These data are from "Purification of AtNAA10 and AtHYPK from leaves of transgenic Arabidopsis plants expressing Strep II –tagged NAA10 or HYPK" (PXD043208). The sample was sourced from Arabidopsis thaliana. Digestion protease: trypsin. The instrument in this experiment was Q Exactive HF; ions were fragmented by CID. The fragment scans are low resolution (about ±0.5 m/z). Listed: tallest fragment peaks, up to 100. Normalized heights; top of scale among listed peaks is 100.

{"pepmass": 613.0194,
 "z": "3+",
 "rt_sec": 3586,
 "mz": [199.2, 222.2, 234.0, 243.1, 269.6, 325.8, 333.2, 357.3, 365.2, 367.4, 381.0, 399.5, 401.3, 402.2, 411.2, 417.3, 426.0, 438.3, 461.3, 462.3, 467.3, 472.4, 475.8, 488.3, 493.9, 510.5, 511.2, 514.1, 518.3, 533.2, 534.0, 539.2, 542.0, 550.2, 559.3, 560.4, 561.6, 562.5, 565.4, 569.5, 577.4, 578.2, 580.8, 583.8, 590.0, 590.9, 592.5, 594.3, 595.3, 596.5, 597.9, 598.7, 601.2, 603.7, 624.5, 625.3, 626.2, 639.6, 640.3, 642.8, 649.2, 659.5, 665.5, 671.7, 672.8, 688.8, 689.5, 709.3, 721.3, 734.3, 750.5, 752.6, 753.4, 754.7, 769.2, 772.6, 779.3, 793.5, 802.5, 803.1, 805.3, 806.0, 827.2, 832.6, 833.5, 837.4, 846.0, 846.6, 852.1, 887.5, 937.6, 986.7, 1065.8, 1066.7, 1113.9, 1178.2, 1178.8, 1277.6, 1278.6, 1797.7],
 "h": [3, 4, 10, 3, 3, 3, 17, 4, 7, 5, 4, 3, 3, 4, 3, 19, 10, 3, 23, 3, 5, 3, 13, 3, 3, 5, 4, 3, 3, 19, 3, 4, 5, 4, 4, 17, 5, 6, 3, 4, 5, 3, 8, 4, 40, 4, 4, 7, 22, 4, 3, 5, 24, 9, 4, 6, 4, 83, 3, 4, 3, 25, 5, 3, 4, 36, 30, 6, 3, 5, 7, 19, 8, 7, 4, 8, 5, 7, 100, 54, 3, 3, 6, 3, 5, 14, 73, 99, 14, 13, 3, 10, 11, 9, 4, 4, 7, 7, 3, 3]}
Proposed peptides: {"LESIPVVLVIDPTTGQR": "75%", "LESIPVVLVDIPTTGQR": "25%"}
The order of two neighbouring residues is in doubt.
Measured neutral mass: 1836.036 Da
Ion assignments (first sequence): {"639.6": "b6", "590.0": "b11++", "688.8": "b13++", "659.5": "y6", "461.3": "y4", "417.3": "b8-H2O++", "475.8": "b9++", "887.5": "y8", "986.7": "y9", "1178.8": "b11", "754.7": "y14++", "562.5": "y5", "243.1": "b2", "462.3": "y4 13C", "493.9": "y9++"}